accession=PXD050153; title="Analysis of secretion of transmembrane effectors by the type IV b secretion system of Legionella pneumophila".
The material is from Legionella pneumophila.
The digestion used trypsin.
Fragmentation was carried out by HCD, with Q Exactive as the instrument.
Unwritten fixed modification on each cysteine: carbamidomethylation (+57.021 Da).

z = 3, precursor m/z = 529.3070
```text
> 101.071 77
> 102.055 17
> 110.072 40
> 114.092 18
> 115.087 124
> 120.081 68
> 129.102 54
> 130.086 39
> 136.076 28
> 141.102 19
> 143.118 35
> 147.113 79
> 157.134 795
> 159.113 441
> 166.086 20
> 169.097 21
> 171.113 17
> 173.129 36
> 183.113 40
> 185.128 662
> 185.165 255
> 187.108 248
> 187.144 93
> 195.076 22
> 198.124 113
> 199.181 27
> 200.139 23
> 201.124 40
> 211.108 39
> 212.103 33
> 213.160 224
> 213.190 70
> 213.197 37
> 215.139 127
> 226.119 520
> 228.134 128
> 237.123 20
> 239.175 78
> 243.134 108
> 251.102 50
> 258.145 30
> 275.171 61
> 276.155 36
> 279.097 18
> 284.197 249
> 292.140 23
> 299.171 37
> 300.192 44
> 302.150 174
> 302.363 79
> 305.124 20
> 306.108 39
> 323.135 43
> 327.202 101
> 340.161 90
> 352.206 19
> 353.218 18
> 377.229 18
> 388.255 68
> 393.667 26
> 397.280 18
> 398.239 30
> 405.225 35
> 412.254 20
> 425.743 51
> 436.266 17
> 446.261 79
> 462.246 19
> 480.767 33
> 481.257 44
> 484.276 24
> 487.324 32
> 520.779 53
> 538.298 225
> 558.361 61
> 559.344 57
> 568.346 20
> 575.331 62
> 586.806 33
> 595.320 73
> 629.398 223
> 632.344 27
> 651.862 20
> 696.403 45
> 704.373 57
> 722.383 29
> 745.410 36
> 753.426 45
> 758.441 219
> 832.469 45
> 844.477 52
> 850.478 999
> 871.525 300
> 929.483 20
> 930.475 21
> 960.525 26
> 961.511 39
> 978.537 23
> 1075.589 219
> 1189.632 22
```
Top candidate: ALVLNPQPGHIGLEK 99%
Modified residues: none
Elemental formula: C72H120N20O20
Calculated mass: 1584.8988 Da
Share of listed intensity explained: 64%
Bonds covered: 12 of 14
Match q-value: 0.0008
Measured neutral mass: 1584.899 Da
Residues whose order the peaks leave open: A1-L2, G12-L13
What each peak is:
101.071,immonium Q
102.055,immonium E
110.072,immonium H
129.102,y1-H2O
130.086,y1-NH3
143.118,int IG-CO
147.113,y1
157.134,a2
171.113,int IG
185.128,b2
185.165,int LV-CO
198.124,int PQ-CO
200.139,int LN-CO
212.103,int NP
213.160,int LV
215.139,int LE-CO
226.119,int PQ
228.134,int LN
243.134,int LE
258.145,y2-H2O
276.155,y2
284.197,b3
292.140,int PGH
327.202,int VLN
340.161,int NPQ
397.280,b4
405.225,int PGHI
425.743,y8++
446.261,y4
462.246,int PGHIG
480.767,y9-H2O++
481.257,y9-NH3++
538.298,y10++
559.344,y5
575.331,int PGHIGL
586.806,y11-NH3++
595.320,y11++
651.862,y12++
696.403,y6
753.426,y7
832.469,y8-H2O
850.478,y8
960.525,y9-H2O
961.511,y9-NH3
978.537,y9
1075.589,y10
1189.632,y11
Apparently also in the isolation window: SVIEAAVIGAK [z=2] - b2 187.108, y3 275.171, b3 300.192, y4 388.255, y5 487.324, y6 558.361, y7 629.398, y8 758.441, y9 871.525